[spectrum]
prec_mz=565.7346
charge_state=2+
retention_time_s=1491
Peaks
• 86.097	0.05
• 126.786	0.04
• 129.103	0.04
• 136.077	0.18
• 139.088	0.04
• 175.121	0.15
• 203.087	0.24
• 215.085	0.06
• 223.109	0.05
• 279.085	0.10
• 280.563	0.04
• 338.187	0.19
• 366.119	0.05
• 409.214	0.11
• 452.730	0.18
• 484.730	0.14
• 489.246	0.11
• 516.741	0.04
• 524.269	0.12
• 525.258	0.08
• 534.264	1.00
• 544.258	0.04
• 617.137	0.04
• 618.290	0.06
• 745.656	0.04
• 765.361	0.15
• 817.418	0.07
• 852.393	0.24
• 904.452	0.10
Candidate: M[Oxidation]MSFEAQDR - 0.50 / MM[Oxidation]SFEAQDR - 0.45
Neutral mass: 1129.455 Da
Annotated peaks (first sequence):
175.121  y1
215.085  b2-64
279.085  b2
366.119  b3
489.246  y4
618.290  y5
765.361  y6
852.393  y7

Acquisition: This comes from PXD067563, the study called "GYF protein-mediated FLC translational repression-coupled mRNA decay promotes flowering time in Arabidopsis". The biological source of the sample is Arabidopsis thaliana. Conditions of this sample: material: seedlings; time: 1 week old; genotype: gyf-1 complemented with pGYF1-GYF1-GFP; treatment: GFP-Trap pull-down; extract: GFP-Trap immunoprecipitate, on-bead digest. Protein cleavage by trypsin. The peptide ions were fragmented by HCD; the mass spectrometer was Orbitrap Eclipse.